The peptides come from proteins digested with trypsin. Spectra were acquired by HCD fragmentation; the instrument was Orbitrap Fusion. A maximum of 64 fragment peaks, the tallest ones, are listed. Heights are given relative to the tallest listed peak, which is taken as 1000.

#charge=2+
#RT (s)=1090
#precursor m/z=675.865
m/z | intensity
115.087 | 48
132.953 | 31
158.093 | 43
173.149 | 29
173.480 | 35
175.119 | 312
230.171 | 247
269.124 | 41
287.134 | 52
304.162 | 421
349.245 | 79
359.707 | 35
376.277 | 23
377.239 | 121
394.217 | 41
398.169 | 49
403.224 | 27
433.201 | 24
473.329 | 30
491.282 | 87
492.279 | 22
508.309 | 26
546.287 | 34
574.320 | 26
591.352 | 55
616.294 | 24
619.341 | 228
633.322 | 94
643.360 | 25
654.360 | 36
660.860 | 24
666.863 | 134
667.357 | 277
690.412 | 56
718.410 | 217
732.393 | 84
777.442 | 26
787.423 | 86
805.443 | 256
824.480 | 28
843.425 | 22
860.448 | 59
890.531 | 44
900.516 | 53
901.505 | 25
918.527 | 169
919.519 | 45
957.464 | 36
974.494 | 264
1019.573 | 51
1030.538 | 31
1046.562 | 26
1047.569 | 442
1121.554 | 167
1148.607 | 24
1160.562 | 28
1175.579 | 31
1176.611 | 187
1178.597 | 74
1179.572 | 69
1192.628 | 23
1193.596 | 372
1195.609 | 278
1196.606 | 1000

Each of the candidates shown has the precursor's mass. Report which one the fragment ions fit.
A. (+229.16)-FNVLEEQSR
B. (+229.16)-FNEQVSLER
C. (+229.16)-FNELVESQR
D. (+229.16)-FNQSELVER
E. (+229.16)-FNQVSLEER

E. The b and y ion matches total 6 for A, 8 for B, 6 for C, 11 for D and 16 for E.

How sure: secure, 99%
Identified fragments:
mz,ion
158.093,y1-NH3
175.119,y1
230.171,cleaved tag
287.134,y2-NH3
304.162,y2
349.245,a1
377.239,b1
433.201,y3
491.282,b2
546.287,y4
616.294,y5-NH3
619.341,b3
633.322,y5
666.863,parent-H2O++
667.357,parent-NH3++
690.412,a4
718.410,b4
732.393,y6
777.442,a5
805.443,b5
843.425,y7-NH3
860.448,y7
890.531,a6
900.516,b6-H2O
901.505,b6-NH3
918.527,b6
957.464,y8-NH3
974.494,y8
1019.573,a7
1030.538,b7-NH3
1047.569,b7
1176.611,b8